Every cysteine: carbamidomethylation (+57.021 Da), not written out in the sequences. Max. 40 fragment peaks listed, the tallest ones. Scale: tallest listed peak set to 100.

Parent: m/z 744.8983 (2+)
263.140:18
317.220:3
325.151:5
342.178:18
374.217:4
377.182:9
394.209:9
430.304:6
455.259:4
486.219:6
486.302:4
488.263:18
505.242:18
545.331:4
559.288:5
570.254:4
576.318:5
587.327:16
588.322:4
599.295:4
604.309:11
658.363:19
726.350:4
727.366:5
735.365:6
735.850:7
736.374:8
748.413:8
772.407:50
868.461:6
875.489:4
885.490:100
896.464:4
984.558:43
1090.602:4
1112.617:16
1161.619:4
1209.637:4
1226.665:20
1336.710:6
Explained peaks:
ion	m/z
b2	263.140
internal VNQ	342.178
y3	374.217
b3	377.182
internal NQVL	455.259
y4	488.263
b4	505.242
a5	576.318
y5	587.327
b5	604.309
y6	658.363
y7	772.407
y8-NH3	868.461
y8	885.490
y9	984.558
y10	1112.617
y11-NH3	1209.637
y11	1226.665
Best candidate: YVNQVLNAVNQAR - very high
Mods: none | Elemental formula: C64H105N21O20 | Calculated mass: 1487.7845 Da | Error: -1.6 ppm | Matched intensity: 77% | Bonds covered: 9 of 12 | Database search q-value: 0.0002

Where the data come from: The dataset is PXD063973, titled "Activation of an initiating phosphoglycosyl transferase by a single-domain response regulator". Sample species: Myxococcus xanthus DK 1622. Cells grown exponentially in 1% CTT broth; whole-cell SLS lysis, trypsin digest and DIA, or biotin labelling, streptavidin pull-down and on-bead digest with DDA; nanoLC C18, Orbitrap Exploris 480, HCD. Conditions of this sample: strain: DK1622 background; material: cells. The proteins had been digested by trypsin. Measured on Orbitrap Exploris 480 (HCD).